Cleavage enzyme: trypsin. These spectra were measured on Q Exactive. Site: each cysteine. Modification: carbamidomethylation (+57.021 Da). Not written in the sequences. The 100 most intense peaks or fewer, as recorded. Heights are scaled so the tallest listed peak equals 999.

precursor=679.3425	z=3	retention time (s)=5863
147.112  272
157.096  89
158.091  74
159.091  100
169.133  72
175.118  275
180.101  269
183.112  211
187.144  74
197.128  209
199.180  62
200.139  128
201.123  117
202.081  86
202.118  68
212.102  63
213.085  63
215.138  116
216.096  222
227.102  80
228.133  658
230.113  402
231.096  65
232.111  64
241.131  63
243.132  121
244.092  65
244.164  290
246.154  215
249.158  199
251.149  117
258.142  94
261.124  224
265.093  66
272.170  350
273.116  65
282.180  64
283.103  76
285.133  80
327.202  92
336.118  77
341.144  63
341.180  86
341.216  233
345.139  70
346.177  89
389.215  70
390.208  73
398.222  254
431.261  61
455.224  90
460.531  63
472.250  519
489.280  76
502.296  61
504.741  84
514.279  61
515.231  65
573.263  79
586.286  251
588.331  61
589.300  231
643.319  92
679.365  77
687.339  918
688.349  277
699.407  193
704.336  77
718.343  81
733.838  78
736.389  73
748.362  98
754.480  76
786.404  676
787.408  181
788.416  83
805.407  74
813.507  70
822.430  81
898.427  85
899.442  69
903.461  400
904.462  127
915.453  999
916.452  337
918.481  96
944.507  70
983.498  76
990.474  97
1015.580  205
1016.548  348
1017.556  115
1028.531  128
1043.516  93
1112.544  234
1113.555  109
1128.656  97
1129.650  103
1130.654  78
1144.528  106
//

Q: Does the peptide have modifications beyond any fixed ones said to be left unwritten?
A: Yes. The peptide carries the following: oxidation on M2.

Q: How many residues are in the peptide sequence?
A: It has 18 residues.

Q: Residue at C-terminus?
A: Arginine, written R.

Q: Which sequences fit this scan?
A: LM(ox)TQVFSNALEVTNPEAR (99%)

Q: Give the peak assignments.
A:
158.091	y1-NH3
175.118	y1
197.128	b2-CH4SO
246.154	y2
261.124	b2
273.116	internal-SNA
285.133	y5-NH3++
341.144	internal-NPE
455.224	y4-NH3
472.250	y4
586.286	y5
589.300	b5
687.339	y6
688.349	y6 M+1
786.404	y7
787.408	y7 M+1
788.416	y7 M+2
898.427	y8-NH3
915.453	y8
916.452	y8 M+1
990.474	b9-H2O
1028.531	y9

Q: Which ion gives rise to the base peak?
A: m/z 915.453 is assigned as y8, that is, the last 8 residues (EVTNPEAR), charge 1+.

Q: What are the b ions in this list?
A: b2 and b5.

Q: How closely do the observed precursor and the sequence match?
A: The error is +0.6 ppm relative to the theoretical m/z of 679.3421.

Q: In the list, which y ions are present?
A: y1, y2, y4, y5, y6, y7, y8 and y9.